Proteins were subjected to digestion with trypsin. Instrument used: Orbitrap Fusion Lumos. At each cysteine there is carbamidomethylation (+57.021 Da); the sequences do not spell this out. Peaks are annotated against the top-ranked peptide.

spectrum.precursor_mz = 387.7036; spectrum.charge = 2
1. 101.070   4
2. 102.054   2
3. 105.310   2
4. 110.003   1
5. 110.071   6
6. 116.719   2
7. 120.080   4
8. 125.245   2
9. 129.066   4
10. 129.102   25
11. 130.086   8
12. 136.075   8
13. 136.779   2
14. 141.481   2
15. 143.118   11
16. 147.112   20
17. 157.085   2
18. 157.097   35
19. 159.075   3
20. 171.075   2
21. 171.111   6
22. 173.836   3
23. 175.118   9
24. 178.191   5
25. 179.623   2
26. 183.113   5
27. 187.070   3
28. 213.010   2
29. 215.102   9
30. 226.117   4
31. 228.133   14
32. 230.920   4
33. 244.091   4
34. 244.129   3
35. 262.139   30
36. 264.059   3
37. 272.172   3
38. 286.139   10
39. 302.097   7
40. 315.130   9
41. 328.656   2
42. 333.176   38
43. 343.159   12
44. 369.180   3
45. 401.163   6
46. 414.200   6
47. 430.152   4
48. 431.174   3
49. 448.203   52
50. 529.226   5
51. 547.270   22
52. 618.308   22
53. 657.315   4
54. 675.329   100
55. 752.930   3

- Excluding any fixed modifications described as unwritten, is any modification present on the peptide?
  No reportable modification.

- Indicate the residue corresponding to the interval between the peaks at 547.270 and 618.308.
  Subtraction gives 71.038, which matches the residue mass of alanine (A) (71.037).

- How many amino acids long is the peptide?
  It contains 8 residues.

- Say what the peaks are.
  y(1)+ +K 147.112
y(2)+ +D 262.139
y(3)+ +A 333.176
y(4)+ +D 448.203
y(5)+ +V 547.270
y(6)+ +A 618.308
y(7)+ +G 675.329
b(2)+ +VG 157.097
b(3)+ +A 228.133
y(1)-NH3+ 130.086
y(2)-H2O+ 244.129
y(4)-NH3+ 431.174
y(7)-H2O+ 657.315
a(2)+ 129.102
internal-GA-CO 101.070
internal-GA 129.066
internal-AV-CO 143.118
internal-DA-CO 159.075
internal-AV 171.111
internal-DA 187.070
internal-VD 215.102
internal-AVD 286.139
internal-DAD 302.097
internal-GAVD 343.159
internal-VDAD 401.163

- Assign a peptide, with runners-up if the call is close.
  VGAVDADK, 99%